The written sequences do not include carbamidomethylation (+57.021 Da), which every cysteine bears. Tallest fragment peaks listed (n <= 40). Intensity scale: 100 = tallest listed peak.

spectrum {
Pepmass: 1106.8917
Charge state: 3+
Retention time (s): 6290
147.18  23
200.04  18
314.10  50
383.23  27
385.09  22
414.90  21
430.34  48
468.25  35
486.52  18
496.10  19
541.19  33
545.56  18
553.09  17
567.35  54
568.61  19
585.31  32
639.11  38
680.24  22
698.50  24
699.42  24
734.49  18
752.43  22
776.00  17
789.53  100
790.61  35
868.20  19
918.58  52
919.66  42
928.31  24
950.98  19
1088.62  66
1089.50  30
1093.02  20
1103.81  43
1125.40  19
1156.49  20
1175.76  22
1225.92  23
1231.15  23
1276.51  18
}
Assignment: NAQATVIAPTGTIGLVMDCDTTGIEPDFALVK (90%)
Modifications: only the fixed ones | Monoisotopic mass: 3317.6523 Da | Mass error: +0.3 ppm | Intensity explained: 50%
Fragment assignments:
| m/z | ion |
|---|---|
| 147.18 | y(1) |
| 314.10 | b(3) |
| 385.09 | b(4) |
| 430.34 | y(4) |
| 468.25 | b(5)-H2O |
| 567.35 | b(6)-H2O |
| 585.31 | b(6) |
| 698.50 | b(7) |
| 752.43 | b(8)-NH3 |
| 789.53 | y(7) |
| 790.61 | y(7) isotope |
| 918.58 | y(8) |
| 1088.62 | y(10) |
| 1089.50 | y(10) isotope |

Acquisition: The sample originates from Methylorubrum extorquens PA1. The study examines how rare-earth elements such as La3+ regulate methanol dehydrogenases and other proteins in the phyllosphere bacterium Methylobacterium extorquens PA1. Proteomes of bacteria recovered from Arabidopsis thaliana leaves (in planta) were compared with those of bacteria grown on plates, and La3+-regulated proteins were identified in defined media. Conditions of this sample: strain: PA1; material: bacterial cells. Protease used: trypsin. Which instrument and fragmentation? Orbitrap Fusion and HCD. Fragment masses are of low resolution, good to about 0.5 m/z.